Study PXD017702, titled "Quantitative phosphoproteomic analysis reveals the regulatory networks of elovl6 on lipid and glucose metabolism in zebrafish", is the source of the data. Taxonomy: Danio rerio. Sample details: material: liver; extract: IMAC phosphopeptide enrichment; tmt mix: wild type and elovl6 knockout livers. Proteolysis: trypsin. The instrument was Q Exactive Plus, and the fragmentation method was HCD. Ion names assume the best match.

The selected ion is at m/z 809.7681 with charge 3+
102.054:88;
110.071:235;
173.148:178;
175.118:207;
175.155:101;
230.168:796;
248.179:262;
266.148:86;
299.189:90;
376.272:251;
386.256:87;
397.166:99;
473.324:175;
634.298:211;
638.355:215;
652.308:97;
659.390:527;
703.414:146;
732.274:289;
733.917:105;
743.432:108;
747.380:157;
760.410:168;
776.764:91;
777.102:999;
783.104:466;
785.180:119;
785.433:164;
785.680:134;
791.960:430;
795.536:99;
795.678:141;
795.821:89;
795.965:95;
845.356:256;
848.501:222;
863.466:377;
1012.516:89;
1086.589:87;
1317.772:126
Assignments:
- y1, 175.118
- intact tag, 230.168
- int(PPA), 266.148
- b1, 397.166
- b4-H3PO4, 634.298
- y6, 638.355
- y10(2+), 659.390
- b4, 732.274
- b10-H3PO4(2+), 733.917
- y12(2+), 743.432
- b5-H3PO4, 747.380
- precursor-H3PO4(3+), 777.102
- y13(2+), 791.960
- b5, 845.356
- y14(2+), 848.501
- y8, 863.466
- b8-H3PO4, 1012.516
- y10, 1317.772
Best candidate: (+229.16)-S(+79.97)YGDLPPAPK(+229.16)PQPPPTAR
Chance of being right: 0.90
PTMs: a TMT 6/10/11-plex tag on the N-terminus, phosphorylation on S1 and a TMT 6/10/11-plex tag on K10; Chemical formula: C102[13C]8H174N25[15N]2O32P; Calculated monoisotopic mass: 2426.2765 Da; Bonds covered: 8 of 17; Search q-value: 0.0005; Protein match: Afadin isoform X13 (afdna, A0AC58I673); Protein's organism: Danio rerio; Measured neutral mass: 2426.282 Da; Order not fixed by the main ion series: Y2-D4, P7-A8, P9-K10, P11-Q12, P13-A17